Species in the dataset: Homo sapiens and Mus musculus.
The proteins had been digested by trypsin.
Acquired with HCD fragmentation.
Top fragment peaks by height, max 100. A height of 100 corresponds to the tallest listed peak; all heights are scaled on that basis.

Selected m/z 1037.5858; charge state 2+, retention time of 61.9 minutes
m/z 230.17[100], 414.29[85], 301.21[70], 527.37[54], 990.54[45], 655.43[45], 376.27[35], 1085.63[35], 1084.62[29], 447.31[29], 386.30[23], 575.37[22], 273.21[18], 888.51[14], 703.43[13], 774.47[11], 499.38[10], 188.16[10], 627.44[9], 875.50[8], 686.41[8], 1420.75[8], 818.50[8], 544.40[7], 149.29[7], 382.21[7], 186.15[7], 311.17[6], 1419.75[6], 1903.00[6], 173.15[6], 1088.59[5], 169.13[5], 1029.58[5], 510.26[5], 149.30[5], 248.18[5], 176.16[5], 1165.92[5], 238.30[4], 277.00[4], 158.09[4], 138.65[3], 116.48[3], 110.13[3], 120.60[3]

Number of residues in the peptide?
15 residues in total.

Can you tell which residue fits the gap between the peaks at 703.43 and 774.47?
The peaks are 71.04 apart, matching alanine (A) with residue mass 71.04.

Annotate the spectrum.
376.27,y1+
447.31,y2+
575.37,y3+
703.43,y4+
774.47,y5+
888.51,y6+
1084.62,y8+
1419.75,y11+
301.21,b1+
414.29,b2+
527.37,b3+
655.43,b4+
818.50,b5+
990.54,b7+
686.41,y4-NH3+
273.21,a1+
386.30,a2+
499.38,a3+
627.44,a4+
311.17,int PVN
382.21,int PVNA
510.26,int PVNAQ
230.17,intact tag
1085.63,y8+ isotope
1420.75,y11+ isotope

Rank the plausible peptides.
1. [+229.1629]-ALLQYGDPVNAQQAK[+229.1629], probability 0.99